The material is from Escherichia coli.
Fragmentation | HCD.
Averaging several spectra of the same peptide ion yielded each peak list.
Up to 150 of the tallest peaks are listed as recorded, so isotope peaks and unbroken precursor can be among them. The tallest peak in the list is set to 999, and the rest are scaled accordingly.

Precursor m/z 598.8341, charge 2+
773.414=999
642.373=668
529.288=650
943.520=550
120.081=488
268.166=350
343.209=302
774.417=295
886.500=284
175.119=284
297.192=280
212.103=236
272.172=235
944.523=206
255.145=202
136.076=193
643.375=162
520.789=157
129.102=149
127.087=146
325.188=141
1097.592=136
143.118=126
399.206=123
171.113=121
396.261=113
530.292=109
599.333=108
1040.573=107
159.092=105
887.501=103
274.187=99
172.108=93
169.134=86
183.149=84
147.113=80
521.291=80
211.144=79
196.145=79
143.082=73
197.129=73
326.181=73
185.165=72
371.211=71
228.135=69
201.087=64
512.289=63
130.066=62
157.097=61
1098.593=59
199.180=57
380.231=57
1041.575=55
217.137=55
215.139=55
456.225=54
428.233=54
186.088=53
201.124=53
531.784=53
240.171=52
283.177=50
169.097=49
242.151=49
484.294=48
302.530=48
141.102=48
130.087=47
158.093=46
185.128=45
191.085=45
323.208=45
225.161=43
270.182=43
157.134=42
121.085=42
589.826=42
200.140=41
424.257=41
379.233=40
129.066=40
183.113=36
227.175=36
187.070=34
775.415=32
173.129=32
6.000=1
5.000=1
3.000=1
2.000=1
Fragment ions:
* 175.119 = y1
* 272.172 = y2
* 343.209 = y3
* 529.288 = y4
* 642.373 = y5
* 773.414 = y6
* 886.500 = y7
* 943.520 = y8
* 1040.573 = y9
* 520.789 = y9++
* 1097.592 = y10
* 157.097 = b2
* 424.257 = b5
* 158.093 = y1-NH3
* 255.145 = y2-NH3
* 326.181 = y3-NH3
* 129.102 = a2
* 396.261 = a5
* 589.826 = precursor-H2O++
* 141.102 = internal AP-CO
* 143.118 = internal GL-CO
* 169.097 = internal AP
* 171.113 = internal GL
* 212.103 = internal GPG
* 268.166 = internal PGL
* 325.188 = internal GPGL
* 371.211 = internal LWA
* 399.206 = internal PGLM
* 512.289 = internal PGLML
* 159.092 = imm W
* 521.291 = y9++ iso1
* 530.292 = y4 iso1
* 643.375 = y5 iso1
* 774.417 = y6 iso1
* 775.415 = y6 iso2
* 887.501 = y7 iso1
* 944.523 = y8 iso1
* 1041.575 = y9 iso1
* 1098.593 = y10 iso1
Sequence: VGPGLMLWAPR
Estimated confidence: very strong
Calculated mass: 1195.6536 Da | Matched intensity: 68% | Protein: Uncharacterized protein YcbJ (ycbJ, P0AB03) | Position in protein: 218-228 | Residues the ladder does not order: none